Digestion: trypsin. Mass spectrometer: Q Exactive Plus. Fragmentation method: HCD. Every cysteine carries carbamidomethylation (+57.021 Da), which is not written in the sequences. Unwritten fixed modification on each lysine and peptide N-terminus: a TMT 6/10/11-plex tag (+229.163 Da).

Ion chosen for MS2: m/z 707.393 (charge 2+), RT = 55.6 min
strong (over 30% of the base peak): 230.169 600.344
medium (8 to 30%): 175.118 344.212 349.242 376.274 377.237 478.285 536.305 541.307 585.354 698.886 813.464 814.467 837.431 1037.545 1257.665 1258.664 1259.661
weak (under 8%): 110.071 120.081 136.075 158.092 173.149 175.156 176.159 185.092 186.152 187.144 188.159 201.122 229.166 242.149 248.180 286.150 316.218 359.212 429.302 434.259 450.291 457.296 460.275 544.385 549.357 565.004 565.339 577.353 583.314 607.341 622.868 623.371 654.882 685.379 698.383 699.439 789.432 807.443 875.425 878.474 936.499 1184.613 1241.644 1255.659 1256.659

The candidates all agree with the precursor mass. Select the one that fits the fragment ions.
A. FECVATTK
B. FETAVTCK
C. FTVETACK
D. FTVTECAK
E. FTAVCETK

Selected: C, FTVETACK. Ion types: b and y; matched: 3 for A, 5 for B, 11 for C, 9 for D and 5 for E.

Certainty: confident, 99%
What each peak is: tag ion = 230.169, b1 = 377.237, b2 = 478.285, y1 = 376.274, y2 = 536.305, a1 = 349.242, y7 = 1037.545, y5 = 837.431, y3 = 607.341, b3 = 577.353, b5 = 807.443, y6 = 936.499, a2 = 450.291, a3 = 549.357, precursor-H2O++ = 698.383, b6 = 878.474, F immonium = 120.081, b5-H2O = 789.432, b2-H2O = 460.275